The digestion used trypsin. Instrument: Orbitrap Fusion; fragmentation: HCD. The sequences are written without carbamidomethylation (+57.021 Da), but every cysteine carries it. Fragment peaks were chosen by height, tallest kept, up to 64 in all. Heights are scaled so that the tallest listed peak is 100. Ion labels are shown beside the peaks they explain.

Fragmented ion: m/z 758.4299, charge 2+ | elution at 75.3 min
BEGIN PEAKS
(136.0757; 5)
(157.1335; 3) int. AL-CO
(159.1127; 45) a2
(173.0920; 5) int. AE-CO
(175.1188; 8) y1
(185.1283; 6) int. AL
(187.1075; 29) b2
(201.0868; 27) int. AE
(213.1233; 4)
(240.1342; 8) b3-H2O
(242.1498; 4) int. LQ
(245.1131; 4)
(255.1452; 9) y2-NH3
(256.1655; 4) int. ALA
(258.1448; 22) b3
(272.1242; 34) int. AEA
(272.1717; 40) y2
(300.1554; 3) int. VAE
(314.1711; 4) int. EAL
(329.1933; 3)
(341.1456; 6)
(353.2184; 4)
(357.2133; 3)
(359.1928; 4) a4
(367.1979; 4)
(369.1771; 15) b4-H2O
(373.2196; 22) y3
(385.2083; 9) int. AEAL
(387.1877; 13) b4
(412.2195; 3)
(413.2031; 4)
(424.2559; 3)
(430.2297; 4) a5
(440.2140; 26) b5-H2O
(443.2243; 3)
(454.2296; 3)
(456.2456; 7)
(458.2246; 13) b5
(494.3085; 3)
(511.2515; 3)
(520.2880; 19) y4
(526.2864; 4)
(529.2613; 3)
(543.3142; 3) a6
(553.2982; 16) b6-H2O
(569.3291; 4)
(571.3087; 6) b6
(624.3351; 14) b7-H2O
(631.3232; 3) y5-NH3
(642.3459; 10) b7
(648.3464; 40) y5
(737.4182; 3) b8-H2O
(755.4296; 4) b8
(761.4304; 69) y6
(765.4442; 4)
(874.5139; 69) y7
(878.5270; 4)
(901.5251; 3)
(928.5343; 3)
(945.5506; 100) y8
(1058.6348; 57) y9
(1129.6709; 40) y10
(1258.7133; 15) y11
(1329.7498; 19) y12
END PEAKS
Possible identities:
1) SVAEALAILQFTPR | very high
Formula: C69H114N18O20
Theoretical neutral mass: 1514.8457 Da
Precursor mass error: -0.3 ppm
Stretches of unproven order: S1-V2